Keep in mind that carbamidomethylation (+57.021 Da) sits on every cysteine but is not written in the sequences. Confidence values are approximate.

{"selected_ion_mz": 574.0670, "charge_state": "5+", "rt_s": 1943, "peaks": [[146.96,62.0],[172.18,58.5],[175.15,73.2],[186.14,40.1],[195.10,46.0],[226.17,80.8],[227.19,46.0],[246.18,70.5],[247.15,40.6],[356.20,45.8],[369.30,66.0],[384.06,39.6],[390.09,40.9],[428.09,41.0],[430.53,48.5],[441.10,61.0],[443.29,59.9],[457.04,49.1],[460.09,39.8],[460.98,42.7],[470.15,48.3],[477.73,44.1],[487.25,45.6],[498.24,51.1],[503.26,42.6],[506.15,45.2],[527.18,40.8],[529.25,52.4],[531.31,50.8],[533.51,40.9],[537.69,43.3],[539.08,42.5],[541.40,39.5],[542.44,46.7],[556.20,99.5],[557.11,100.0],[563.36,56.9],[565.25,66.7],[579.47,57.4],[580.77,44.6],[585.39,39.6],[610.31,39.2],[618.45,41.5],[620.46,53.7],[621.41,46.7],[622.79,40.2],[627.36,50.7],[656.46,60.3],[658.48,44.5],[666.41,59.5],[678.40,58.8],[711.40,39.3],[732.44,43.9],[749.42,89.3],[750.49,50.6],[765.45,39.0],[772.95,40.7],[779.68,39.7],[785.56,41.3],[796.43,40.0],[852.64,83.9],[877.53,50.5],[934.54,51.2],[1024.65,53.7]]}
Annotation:
y2-H2O	186.14
a3	356.20
b4	498.24
y5	620.46
b5	627.36
y6	749.42
y6 13C	750.49
y7	877.53
y8	1024.65
Ranking:
- HM(ox)VNEEDENQDRETVFKEYRPGK [firm]
Modifications: oxidation on M2
Calculated mass: 2865.2988 Da
Precursor error: -0.1 ppm
Explained intensity: 15%
Bonds covered: 6 of 22
Source protein: Nexilin (Nexn, Q7TPW1)
Species: Mus musculus
Measured neutral mass: 2865.299 Da
Order not fixed by the main ion series: H1-N4, E6-V15, Y19-K23

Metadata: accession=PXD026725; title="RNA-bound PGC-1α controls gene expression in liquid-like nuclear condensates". organism=Mus musculus. Peptides were produced with trypsin as the protease. MS2 resolution: low (0.5 m/z tolerance).